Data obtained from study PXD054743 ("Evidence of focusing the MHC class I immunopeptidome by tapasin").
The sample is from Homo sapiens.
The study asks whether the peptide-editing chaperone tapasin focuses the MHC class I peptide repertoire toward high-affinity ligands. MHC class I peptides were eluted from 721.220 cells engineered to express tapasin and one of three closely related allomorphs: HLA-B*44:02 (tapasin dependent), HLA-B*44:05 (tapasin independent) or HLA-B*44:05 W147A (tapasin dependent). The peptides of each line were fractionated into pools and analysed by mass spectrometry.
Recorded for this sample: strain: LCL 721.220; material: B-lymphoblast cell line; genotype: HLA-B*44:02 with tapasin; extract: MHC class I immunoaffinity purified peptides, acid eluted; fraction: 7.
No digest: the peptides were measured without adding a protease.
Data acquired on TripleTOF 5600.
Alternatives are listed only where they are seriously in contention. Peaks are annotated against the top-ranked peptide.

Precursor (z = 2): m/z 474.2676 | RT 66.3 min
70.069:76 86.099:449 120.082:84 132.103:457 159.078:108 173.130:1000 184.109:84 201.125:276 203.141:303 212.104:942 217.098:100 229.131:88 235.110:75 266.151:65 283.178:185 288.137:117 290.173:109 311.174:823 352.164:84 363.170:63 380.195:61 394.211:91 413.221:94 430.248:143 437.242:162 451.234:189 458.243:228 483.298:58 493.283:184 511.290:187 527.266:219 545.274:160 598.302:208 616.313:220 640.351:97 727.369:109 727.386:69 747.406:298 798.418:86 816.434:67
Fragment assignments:
y1: 132.10
y2: 203.14
y3: 290.17
y4: 437.24
y7: 747.41
b2: 201.13
b5: 511.29
b8: 816.43
b4-H2O: 394.21
b5-H2O: 493.28
b6-H2O: 640.35
b7-H2O: 727.39
b8-H2O: 798.42
a2: 173.13
a5: 483.30
int. SA: 159.08
int. PN-CO: 184.11
int. PN: 212.10
int. FS-H2O: 217.10
int. FS: 235.11
int. PNV: 311.17
int. PNVF: 458.24
int. PNVFS: 545.27
int. PNVFSA: 616.31
Imm-L/I: 86.10
Imm-F: 120.08
Peptide call: SLPNVFSAL
Match probability: 99%
Formula: C44H70N10O13
Monoisotopic mass: 946.5124 Da
Backbone bonds with an ion: 5 of 8
From protein: E3 ubiquitin-protein ligase HUWE1 (HUWE1, Q7Z6Z7)
Residues: 603-611
Organism: Homo sapiens
Order taken from the database: S1-L2, P3-V5